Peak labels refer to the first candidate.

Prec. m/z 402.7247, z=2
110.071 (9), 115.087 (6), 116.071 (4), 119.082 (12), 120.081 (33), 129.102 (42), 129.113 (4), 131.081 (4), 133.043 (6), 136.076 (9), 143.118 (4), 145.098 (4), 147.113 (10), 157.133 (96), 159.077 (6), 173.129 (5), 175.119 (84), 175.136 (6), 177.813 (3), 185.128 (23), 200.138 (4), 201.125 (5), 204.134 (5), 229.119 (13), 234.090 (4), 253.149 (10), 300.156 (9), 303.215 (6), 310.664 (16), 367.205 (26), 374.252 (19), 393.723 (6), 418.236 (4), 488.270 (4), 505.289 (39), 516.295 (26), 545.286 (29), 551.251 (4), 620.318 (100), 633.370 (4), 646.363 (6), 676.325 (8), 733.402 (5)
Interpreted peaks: y1 +R (175.12) | y2 +K (303.22) | y3 +A (374.25) | y4 +M (505.29) | y4^2 (253.15) | y5 +D (620.32) | y5^2 (310.66) | y6 +L (733.40) | y6^2 (367.21) | b2 +AL (185.13) | b3 +D (300.16) | y4-NH3 (488.27) | a2 (157.13) | p-H2O^2 (393.72) | AK internal (200.14) | LD-CO internal (201.13) | LD internal (229.12) | Imm-R (129.11)
Assignment: ALDMAKR, probability 0.99
Modifications: none; Molecular formula: C33H61N11O10S; Monoisotopic mass: 803.4324 Da; Precursor error: +3.1 ppm; Explained intensity: 65%; Cleavages seen: 6 of 6; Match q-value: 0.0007; Protein match: 5,6-dihydroxyindole-2-carboxylic acid oxidase (TYRP1, P17643); Residues: 147-153; Stretches of unproven order: none

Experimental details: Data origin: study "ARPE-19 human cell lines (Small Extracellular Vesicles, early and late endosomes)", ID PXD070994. The origin of the sample is Homo sapiens. The study asks how LAMP2A, whose levels decline with aging, affects endosomal maturation, the protein content of endosomes and the exosome pathway in retinal pigment epithelial cells. Wild-type and knockout ARPE-19 cells were compared by label-free proteomics of small extracellular vesicles, early endosomes and late endosomes. Recorded for this sample: strain: ARPE-19; material: late endosomes; genotype: wild type. Digestion of the proteins employed trypsin. Instrument of acquisition: Q Exactive HF.